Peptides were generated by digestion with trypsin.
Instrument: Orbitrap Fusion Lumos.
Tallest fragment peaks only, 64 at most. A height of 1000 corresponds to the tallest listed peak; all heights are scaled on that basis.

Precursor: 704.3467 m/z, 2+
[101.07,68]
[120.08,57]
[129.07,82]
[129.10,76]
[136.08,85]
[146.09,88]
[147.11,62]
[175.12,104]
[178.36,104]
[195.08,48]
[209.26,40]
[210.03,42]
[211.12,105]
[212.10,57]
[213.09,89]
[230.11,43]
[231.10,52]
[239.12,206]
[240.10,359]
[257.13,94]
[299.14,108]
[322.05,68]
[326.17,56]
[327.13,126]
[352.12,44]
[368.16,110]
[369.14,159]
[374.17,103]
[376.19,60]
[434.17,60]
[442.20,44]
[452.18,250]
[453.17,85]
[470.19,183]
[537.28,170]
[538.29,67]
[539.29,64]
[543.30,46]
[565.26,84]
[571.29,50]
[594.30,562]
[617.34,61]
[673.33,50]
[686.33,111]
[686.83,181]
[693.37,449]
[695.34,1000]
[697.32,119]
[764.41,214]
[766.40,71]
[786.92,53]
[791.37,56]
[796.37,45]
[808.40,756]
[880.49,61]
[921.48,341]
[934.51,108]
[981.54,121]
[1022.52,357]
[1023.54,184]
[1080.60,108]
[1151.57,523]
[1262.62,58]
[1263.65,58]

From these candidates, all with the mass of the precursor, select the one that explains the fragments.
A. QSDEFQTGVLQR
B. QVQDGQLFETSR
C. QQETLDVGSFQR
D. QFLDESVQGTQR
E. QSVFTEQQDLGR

Selected: C, QQETLDVGSFQR.

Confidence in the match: 0.99
Peak assignments: 175.12 = y1; 537.28 = y4; 594.30 = y5; 693.37 = y6; 808.40 = y7; 921.48 = y8; 1022.52 = y9; 1151.57 = y10; 257.13 = b2; 791.37 = y7-NH3; 1262.62 = y11-NH3; 239.12 = b2-H2O; 240.10 = b2-NH3; 368.16 = b3-H2O; 369.14 = b3-NH3; 470.19 = b4-NH3; 697.32 = b6-H2O; 796.37 = b7-H2O; 101.07 = a1; 695.34 = p-H2O++; 213.09 = internal-ET-H2O; 231.10 = internal-ET; 120.08 = imm(F)